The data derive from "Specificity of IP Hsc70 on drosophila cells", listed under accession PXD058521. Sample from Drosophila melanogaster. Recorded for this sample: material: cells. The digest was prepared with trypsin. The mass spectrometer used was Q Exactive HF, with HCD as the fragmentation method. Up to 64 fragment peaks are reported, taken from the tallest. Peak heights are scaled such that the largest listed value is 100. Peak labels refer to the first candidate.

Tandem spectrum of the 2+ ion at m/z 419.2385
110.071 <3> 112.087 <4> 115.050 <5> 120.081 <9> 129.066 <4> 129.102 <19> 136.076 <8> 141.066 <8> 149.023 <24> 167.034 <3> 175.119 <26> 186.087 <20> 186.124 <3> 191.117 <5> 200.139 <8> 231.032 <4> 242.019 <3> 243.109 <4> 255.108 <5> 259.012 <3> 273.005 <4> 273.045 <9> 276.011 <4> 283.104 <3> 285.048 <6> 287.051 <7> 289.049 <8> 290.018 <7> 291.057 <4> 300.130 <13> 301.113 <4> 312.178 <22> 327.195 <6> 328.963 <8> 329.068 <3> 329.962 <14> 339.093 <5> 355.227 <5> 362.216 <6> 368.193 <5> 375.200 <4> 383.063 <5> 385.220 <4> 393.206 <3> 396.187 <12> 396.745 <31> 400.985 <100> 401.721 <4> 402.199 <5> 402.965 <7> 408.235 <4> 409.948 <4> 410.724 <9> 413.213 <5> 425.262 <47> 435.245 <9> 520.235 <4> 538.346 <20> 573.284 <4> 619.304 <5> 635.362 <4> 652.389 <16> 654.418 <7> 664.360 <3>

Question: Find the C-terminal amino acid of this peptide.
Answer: Arginine, written R.

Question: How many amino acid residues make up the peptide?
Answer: Length: 7 residues.

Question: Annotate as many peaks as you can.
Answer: 175.119: y1, 312.178: y2, 425.262: y3, 538.346: y4, 652.389: y5, 362.216: y6 2+, 186.087: b2, 300.130: b3, 413.213: b4, 408.235: y3-NH3, 635.362: y5-NH3, 283.104: b3-NH3, 396.187: b4-NH3, 385.220: a4, 410.724: precursor-NH3 2+, 110.071: imm. H, 112.087: imm. R-NH3

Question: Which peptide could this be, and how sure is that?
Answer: NANLLHR - 0.99

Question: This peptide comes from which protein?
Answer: Cyclin-dependent kinase-like 2 (Cdkl, Q9VMN3), residues 424 to 430 (not unique: other genes encoding it, 1).